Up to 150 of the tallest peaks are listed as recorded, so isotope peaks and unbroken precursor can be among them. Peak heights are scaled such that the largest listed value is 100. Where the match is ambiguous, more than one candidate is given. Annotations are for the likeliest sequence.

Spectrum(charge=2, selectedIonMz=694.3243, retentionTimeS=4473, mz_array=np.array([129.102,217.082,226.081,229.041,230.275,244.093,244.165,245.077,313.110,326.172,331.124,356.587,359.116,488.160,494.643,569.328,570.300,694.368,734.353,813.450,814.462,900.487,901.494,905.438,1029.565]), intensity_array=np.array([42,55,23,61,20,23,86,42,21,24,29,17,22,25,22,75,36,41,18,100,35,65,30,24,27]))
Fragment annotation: 129.10 y1-H2O | 217.08 a2 | 226.08 int. EN-H2O | 244.09 int. EN | 244.17 y2 | 245.08 b2 | 326.17 int. PDI | 331.12 a3 | 359.12 b3 | 488.16 b4 | 569.33 y5 | 813.45 y7 | 900.49 y8 | 901.49 y8 isotope
Likeliest peptide: DENESPFPDIPK
Chance of being right: 99%
Not ruled out: none in contention
Elemental formula: C61H90N14O23 | Share of listed intensity explained: 67% | Cleavages seen: 6 of 11 | Protein: Protein mono-ADP-ribosyltransferase PARP4 (PARP4, Q9UKK3) | Location: 1182-1193 | Observed mass: 1386.634 Da

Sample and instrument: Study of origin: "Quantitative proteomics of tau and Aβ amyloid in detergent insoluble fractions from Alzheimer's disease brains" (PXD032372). Species of origin: Homo sapiens. Sample details: material: frontal cortex; clinical group: Alzheimer's disease. Peptides were generated by digestion with trypsin. Recorded with HCD fragmentation (instrument: Orbitrap Eclipse).